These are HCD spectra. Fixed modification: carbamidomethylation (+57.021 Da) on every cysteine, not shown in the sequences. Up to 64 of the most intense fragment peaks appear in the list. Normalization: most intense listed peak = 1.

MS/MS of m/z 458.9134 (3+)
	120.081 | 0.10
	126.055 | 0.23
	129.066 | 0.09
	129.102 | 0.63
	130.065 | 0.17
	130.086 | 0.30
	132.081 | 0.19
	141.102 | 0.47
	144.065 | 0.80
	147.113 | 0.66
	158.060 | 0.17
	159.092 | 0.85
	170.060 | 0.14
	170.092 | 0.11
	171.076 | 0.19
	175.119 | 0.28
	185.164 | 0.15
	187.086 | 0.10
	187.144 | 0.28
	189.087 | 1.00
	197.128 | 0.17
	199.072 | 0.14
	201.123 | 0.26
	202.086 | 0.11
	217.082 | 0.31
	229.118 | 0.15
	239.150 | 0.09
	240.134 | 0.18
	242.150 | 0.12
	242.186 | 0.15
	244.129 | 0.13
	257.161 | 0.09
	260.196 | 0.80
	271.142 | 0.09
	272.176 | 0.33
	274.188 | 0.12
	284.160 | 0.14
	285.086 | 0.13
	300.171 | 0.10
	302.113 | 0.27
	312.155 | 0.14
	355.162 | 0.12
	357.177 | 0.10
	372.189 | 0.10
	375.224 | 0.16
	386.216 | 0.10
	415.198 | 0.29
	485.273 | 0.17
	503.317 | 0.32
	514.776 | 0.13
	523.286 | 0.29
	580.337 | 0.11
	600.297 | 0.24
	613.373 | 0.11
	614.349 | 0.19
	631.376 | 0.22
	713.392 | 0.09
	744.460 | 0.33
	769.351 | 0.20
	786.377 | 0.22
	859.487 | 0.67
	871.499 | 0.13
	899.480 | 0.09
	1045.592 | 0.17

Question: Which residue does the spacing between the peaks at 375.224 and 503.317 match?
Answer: Gap of 128.093 observed, consistent with residue mass 128.095 for lysine (K).

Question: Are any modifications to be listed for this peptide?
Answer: Negative.

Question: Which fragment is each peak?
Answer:
m/z 147.113: y1
m/z 260.196: y2
m/z 375.224: y3
m/z 503.317: y4
m/z 631.376: y5
m/z 744.460: y6
m/z 859.487: y7
m/z 523.286: y8++
m/z 217.082: b2
m/z 129.102: y1-H2O
m/z 130.086: y1-NH3
m/z 242.186: y2-H2O
m/z 614.349: y5-NH3
m/z 514.776: y8-NH3++
m/z 199.072: b2-H2O
m/z 312.155: b3-H2O
m/z 189.087: a2
m/z 201.123: DI-CO internal
m/z 229.118: DI internal
m/z 242.150: IQ internal
m/z 244.129: KD internal
m/z 257.161: QK internal
m/z 272.176: LW-CO internal
m/z 300.171: LW internal
m/z 302.113: WD internal
m/z 357.177: DIQ internal
m/z 372.189: QKD internal
m/z 415.198: LWD internal
m/z 485.273: DIQK internal
m/z 159.092: immonium W

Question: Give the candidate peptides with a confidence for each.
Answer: DTLWDIQKDLK
Match confidence: confident, 99%

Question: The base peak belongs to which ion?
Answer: mz=189.087; ion=a2; description=the first 2 residues (DT), charge 1+, minus CO

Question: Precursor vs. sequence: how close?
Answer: The theoretical m/z is 458.9136, which gives an error of -0.5 ppm.

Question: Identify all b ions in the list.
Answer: b2.

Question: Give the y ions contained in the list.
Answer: y1, y2, y3, y4, y5, y6, y7 and y8.